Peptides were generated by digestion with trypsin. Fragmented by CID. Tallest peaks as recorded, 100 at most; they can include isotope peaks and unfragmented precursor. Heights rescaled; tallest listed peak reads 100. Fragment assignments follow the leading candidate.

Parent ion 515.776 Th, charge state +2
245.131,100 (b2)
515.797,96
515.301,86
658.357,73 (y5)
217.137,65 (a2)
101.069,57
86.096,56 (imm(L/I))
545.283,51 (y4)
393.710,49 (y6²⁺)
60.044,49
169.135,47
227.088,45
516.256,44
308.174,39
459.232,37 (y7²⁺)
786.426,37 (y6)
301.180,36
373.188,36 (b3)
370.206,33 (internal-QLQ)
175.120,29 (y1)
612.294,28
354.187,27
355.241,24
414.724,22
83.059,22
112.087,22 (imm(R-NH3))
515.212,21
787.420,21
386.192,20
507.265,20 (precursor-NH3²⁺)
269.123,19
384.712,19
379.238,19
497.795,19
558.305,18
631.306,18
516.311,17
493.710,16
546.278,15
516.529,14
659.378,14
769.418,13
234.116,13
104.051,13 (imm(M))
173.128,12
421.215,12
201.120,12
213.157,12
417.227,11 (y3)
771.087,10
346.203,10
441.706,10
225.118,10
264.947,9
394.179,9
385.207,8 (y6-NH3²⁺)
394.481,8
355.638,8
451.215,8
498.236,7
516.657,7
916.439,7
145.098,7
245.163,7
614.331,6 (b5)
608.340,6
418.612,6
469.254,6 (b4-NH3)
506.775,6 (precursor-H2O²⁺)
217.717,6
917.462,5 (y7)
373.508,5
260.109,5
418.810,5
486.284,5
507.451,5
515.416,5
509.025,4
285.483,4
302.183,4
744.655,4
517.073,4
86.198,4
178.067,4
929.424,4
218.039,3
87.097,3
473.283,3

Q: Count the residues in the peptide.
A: Residue count: 8.

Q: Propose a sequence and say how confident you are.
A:
1. LMQLQNQR | 99%

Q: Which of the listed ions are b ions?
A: b2, b3 and b5.

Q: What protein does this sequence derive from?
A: Ferritin (F6ULS5), residues 108 to 115; number of other genes with the same peptide: 1.

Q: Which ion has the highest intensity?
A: The ion b2 gives the peak at m/z 245.131; it corresponds to the first 2 residues (LM), charge 1+.

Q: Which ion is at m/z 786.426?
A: The signal at m/z 786.426 corresponds to y6, namely the last 6 residues (QLQNQR), charge 1+.